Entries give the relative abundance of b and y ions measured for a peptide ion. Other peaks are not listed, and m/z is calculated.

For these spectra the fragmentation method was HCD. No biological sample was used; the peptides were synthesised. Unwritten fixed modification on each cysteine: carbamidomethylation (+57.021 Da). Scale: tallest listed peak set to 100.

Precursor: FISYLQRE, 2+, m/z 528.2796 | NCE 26
261.160 15 b2
304.162 1 y2
348.192 4 b3
432.220 6 y3
511.255 1 b4
545.304 8 y4
708.367 11 y5
795.400 100 y6
908.484 5 y7

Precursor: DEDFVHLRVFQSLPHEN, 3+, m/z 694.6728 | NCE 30
133.061 4 y1
245.077 46 b2
262.103 13 y2
360.104 84 b3
399.162 16 y3
486.233 4 y8 2+
496.215 75 y4
506.746 22 b8 2+
507.172 28 b4
556.280 10 b9 2+
613.817 15 y10 2+
629.814 10 b10 2+
670.359 27 y11 2+
693.844 13 b11 2+
696.331 10 y6
737.360 33 b12 2+
738.889 100 y12 2+
743.299 12 b6
788.423 36 y13 2+
793.902 19 b13 2+
842.428 7 b14 2+
861.957 16 y14 2+
910.958 21 b15 2+
919.471 31 y15 2+
971.458 6 y8

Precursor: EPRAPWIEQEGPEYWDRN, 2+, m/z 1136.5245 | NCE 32
289.162 14 y2
383.204 3 b3
454.241 2 b4
753.331 5 y5
850.457 4 b7
979.500 4 b8
1023.477 4 y16 2+
1036.448 10 y8
1070.498 7 b17 2+
1072.003 100 y17 2+
1107.558 4 b9
1165.491 2 y9
1236.601 4 b10
1293.549 4 y10
1390.675 2 b12
1422.592 2 y11
1519.718 2 b13
1818.808 2 y14
1983.887 1 b16

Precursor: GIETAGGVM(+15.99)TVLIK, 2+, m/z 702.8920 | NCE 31
147.113 32 y1
171.113 39 b2
260.197 20 y2
300.155 37 b3
373.281 26 y3
401.203 18 b4
410.254 3 y7 2+
467.276 5 y9 2+
472.240 11 b5
472.349 6 y4
502.794 5 y10 2+
529.262 3 b6
553.318 6 y11 2+
573.397 11 y5
586.283 2 b7
617.839 2 y12 2+
720.432 22 y6
819.501 9 y7
876.522 25 y8
933.544 100 y9
1004.581 52 y10
1032.503 4 b11
1105.629 27 y11
1145.587 3 b12
1234.671 3 y12
1258.671 2 b13

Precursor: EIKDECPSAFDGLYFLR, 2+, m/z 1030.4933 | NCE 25
175.119 16 y1
243.134 4 b2
288.203 7 y2
371.229 6 b3
435.271 13 y3
486.256 21 b4
598.335 15 y4
615.298 29 b5
643.332 1 y11 2+
711.419 3 y5
723.348 1 y12 2+
768.440 66 y6
775.329 42 b6
872.382 2 b7
883.467 16 y7
909.430 76 y15 2+
959.414 3 b8
965.972 24 y16 2+
1101.573 8 y9
1177.519 4 b10
1188.605 6 y10
1285.658 100 y11
1292.546 27 b11
1445.688 29 y12
1462.652 3 b13
1574.731 13 y13
1625.715 3 b14
1689.758 25 y14
1772.784 1 b15
1817.853 2 y15
1885.868 3 b16

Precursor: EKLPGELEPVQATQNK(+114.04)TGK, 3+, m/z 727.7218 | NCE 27
147.113 2 y1
204.134 7 y2
258.145 17 b2
305.182 11 y3
371.229 59 b3
395.214 1 y6 2+
445.738 6 y7 2+
448.740 3 b8 2+
468.282 1 b4
481.257 4 y8 2+
497.266 10 b9 2+
525.303 1 b5
545.286 7 y9 2+
546.800 2 b10 2+
547.320 9 y4
610.830 6 b11 2+
643.347 33 y11 2+
646.348 6 b12 2+
654.346 5 b6
661.363 20 y5
696.872 2 b13 2+
707.868 2 y12 2+
764.410 2 y13 2+
767.430 8 b7
789.421 16 y6
857.442 3 y15 2+
890.469 35 y7
896.472 36 b8
905.968 100 y16 2+
938.992 1 b16 2+
961.506 45 y8
962.510 34 y17 2+
993.525 1 b9
1089.565 26 y9
1092.594 14 b10
1188.633 4 y10
1220.652 4 b11
1285.686 30 y11
1291.689 2 b12
1414.729 3 y12

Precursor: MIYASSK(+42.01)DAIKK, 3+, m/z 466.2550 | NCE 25
147.113 3 y1
245.132 13 b2
275.208 3 y2
408.195 1 b3
416.250 2 y7 2+
459.329 2 y4
459.766 16 y8 2+
495.285 18 y9 2+
574.356 3 y5
576.817 100 y10 2+
633.359 24 y11 2+
744.461 1 y6
831.493 4 y7
918.525 14 y8
989.563 6 y9

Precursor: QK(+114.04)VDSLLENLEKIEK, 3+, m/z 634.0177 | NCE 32
147.113 35 y1
276.155 22 y2
380.234 9 y6 2+
389.239 22 y3
437.256 22 y7 2+
470.272 6 b3
501.777 20 y8 2+
514.275 5 b8 2+
517.334 28 y4
558.319 26 y9 2+
571.296 5 b9 2+
585.299 3 b4
614.861 5 y10 2+
646.377 60 y5
658.377 16 y11 2+
672.331 11 b5
715.891 34 y12 2+
756.407 5 b12 2+
759.461 40 y6
765.425 36 y13 2+
785.415 56 b6
873.504 90 y7
886.494 5 y14 2+
898.499 17 b7
1002.547 100 y8
1027.542 5 b8
1115.631 32 y9
1141.585 4 b9